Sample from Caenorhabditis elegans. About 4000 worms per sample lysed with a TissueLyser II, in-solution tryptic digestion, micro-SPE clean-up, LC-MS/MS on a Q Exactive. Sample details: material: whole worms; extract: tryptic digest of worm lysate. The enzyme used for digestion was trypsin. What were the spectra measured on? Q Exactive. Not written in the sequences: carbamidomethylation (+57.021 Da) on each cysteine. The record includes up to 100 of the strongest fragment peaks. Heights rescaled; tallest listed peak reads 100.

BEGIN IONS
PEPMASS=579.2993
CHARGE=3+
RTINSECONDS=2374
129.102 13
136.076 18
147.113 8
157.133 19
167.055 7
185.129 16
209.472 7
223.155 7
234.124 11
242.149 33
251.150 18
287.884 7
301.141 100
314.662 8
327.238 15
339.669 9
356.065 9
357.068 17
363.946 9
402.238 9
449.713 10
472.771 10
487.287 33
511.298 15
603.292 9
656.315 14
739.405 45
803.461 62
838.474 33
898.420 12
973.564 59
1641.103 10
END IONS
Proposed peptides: {"LHQNYNQVIDHNLK": "highly likely"}
PTMs: none | Formula: C76H118N24O23 | Explained intensity: 30% | Backbone bonds with an ion: 6 of 13 | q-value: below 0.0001 | Source protein: Acetoacetyl-CoA synthetase (sur-5, Q21166) | Position in protein: 102-115 | Taxon: Caenorhabditis elegans | Neutral mass: 1734.876 Da
Labelled peaks:
129.10 → y_1-H2O
136.08 → imm Y
147.11 → y_1
223.16 → a_2
251.15 → b_2
449.71 → b_7²⁺
511.30 → y_4
656.32 → b_5
739.41 → y_6
838.47 → y_7
898.42 → b_7